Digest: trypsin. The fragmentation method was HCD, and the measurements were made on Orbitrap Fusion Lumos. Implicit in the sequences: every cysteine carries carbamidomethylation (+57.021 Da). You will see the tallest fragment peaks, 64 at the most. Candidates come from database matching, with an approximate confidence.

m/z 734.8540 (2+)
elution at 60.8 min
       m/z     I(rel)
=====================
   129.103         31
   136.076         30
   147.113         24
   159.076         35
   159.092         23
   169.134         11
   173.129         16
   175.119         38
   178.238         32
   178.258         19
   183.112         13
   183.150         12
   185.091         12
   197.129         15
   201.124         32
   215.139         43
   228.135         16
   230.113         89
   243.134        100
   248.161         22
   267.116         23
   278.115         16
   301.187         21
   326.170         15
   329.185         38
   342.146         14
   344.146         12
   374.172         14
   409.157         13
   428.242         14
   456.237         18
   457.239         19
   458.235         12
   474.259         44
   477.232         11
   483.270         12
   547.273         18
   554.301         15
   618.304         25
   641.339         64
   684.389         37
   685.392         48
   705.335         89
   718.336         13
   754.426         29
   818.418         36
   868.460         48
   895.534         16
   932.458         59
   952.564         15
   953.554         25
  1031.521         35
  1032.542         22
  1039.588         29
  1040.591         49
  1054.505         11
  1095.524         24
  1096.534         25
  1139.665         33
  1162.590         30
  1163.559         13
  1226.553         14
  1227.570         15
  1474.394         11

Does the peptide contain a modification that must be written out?
Yes, specifically oxidation on M10.

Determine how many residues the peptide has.
It contains 13 residues.

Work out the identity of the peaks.
136.076 imm(Y), 175.119 y_1+, 215.139 a_2+, 243.134 b_2+, 374.172 b_3+, 409.157 internal MYN, 483.270 y_5-CH4SO+, 547.273 y_5+, 554.301 y_6-CH4SO+, 618.304 y_6+, 641.339 y_7-CH4SO+, 705.335 y_7+, 818.418 y_8+, 868.460 y_9-CH4SO+, 932.458 y_9+, 1031.521 y_10-CH4SO+, 1095.524 y_10+, 1096.534 y_10+ isotope, 1226.553 y_11+

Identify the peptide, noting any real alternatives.
LEMYNLSAAM[Oxidation]GPR
Confidence: firm, 99%
Next best: n/a
Further peaks fit a co-eluting peptide: TGAVVSGPIPLPTEK, charge 2, m/z 733.42; its peaks: 147.113 y_1+, 159.076 b_2+, 230.113 b_3+, 329.185 b_4+, 474.259 y_4+, 684.389 y_6+